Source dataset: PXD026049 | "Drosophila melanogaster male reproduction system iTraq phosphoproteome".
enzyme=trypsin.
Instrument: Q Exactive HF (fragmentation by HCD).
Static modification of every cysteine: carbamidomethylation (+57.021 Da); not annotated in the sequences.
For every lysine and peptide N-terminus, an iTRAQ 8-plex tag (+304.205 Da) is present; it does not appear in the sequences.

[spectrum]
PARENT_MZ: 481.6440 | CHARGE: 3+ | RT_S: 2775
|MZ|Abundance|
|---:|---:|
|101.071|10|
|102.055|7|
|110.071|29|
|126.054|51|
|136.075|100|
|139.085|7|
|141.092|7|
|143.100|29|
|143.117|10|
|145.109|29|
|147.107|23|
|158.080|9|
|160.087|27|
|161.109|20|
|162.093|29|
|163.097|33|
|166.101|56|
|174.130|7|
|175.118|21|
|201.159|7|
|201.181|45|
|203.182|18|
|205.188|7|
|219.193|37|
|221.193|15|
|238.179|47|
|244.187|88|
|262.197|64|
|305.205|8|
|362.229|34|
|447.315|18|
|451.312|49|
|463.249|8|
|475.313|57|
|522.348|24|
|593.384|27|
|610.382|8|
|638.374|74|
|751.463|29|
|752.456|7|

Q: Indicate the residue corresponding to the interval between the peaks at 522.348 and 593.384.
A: A difference of 71.036 is observed; it matches alanine (A), residue mass 71.037.

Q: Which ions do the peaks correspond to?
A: 136.075 = immonium Y | 362.229 = b1 | 447.315 = a2 | 451.312 = y1 | 475.313 = b2 | 522.348 = y2 | 593.384 = y3 | 610.382 = a3 | 638.374 = b3

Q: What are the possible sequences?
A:
#1 GIYIVAAK, probability 99%

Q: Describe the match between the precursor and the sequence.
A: The theoretical value, m/z 481.6445, yields a relative error of -1.1 ppm.

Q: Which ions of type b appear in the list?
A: b1, b2 and b3.